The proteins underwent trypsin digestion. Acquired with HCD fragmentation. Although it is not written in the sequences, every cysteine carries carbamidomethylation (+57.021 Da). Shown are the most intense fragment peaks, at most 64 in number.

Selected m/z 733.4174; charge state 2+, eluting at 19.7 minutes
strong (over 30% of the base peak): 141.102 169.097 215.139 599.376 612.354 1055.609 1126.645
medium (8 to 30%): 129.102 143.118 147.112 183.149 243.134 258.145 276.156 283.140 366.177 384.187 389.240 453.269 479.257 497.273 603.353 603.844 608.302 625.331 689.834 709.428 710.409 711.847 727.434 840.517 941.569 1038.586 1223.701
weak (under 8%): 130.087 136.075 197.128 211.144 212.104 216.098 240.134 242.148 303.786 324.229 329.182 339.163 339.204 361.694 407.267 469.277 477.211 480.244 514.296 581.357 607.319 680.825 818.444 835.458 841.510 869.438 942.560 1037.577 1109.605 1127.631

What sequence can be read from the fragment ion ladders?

Precursor at m/z 733.4174 and 2+, hence neutral mass 1464.820 Da.

y ions read from the C-terminal end; the starting point is water plus a proton (19.018):
y1 147.112: +128.094 = K
y2 276.156: +129.044 = E
y3 389.240: +113.084 = L/I
y5 599.376: +210.136 = a gap consistent with L/I + P
y6 727.434: +128.058 = Q
y7 840.517: +113.083 = L/I
y8 941.569: +101.052 = T
y9 1055.609: +114.040 = N
y10 1126.645: +71.036 = A
y11 1223.701: +97.056 = P
Last y -> MH+ (whole peptide): 242.13 = a gap consistent with E + L/I, or K + N

Partial sequence: {242.13}PANTLQ{210.136}LEK. Read L as L or I.

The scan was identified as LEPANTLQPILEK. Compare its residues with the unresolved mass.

- LE: calculated 242.127, observed 242.13
- PI: calculated 210.137, observed 210.136
Calculated mass 1464.819 Da; observed 1464.820 Da.

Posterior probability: 99%
Annotated peaks: 599.376 -> y5; 1055.609 -> y9; 141.102 -> int PA-CO; 169.097 -> int PA; 215.139 -> a2; 1126.645 -> y10; 612.354 -> y11++; 283.140 -> int PAN; 710.409 -> y6-NH3; 389.240 -> y3; 941.569 -> y8; 840.517 -> y7; 1223.701 -> y11; 243.134 -> b2; 625.331 -> int PANTLQ; 384.187 -> int PANT; 147.112 -> y1; 727.434 -> y6; 709.428 -> y6-H2O; 258.145 -> y2-H2O; 129.102 -> y1-H2O; 276.156 -> y2; 453.269 -> int PILE; 497.273 -> int PANTL; 608.302 -> b6-H2O; 1038.586 -> y9-NH3; 603.353 -> y11-H2O++; 603.844 -> y11-NH3++; 183.149 -> int PI-CO; 130.087 -> y1-NH3; 324.229 -> int PIL; 216.098 -> int NT; 211.144 -> int PI; 339.204 -> int LQP; 242.148 -> int LQ; 329.182 -> int NTL